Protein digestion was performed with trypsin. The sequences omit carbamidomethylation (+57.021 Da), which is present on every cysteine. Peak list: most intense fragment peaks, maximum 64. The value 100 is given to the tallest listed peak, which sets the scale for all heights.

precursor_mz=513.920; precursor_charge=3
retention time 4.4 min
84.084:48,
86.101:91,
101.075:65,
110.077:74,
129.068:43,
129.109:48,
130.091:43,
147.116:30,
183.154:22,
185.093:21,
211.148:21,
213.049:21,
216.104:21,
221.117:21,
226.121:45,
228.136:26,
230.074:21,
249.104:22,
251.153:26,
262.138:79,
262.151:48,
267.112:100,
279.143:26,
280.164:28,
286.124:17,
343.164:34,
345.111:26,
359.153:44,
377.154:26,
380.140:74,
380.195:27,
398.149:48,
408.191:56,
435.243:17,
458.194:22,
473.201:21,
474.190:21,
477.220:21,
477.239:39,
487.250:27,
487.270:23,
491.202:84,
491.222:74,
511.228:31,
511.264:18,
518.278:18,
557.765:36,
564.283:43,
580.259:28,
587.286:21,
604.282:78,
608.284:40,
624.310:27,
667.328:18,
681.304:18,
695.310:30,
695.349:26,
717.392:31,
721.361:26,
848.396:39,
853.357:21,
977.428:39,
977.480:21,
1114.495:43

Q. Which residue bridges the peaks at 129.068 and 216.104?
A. That is a gap of 87.036, so it matches serine (S) (residue mass 87.032).

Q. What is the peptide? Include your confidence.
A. {"GASPIHEMILNDDK": "high"}

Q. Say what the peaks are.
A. 129.068 (b2), 130.091 (y1-NH3), 147.116 (y1), 216.104 (b3), 262.138 (y2), 343.164 (internal-LND), 359.153 (y3-H2O), 377.154 (y3), 380.140 (internal-HEM-H2O), 380.195 (internal-IHE), 398.149 (internal-HEM), 458.194 (internal-LNDD), 473.201 (y4-H2O), 474.190 (y4-NH3), 477.239 (internal-PIHE), 487.250 (internal-EMIL), 491.202 (y4), 511.228 (internal-IHEM), 557.765 (y9++), 587.286 (y5-NH3), 604.282 (y5), 608.284 (internal-PIHEM), 717.392 (y6), 721.361 (internal-PIHEMI), 848.396 (y7), 977.480 (y8), 1114.495 (y9)

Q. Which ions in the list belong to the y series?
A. y1, y2, y3, y4, y5, y6, y7, y8 and y9.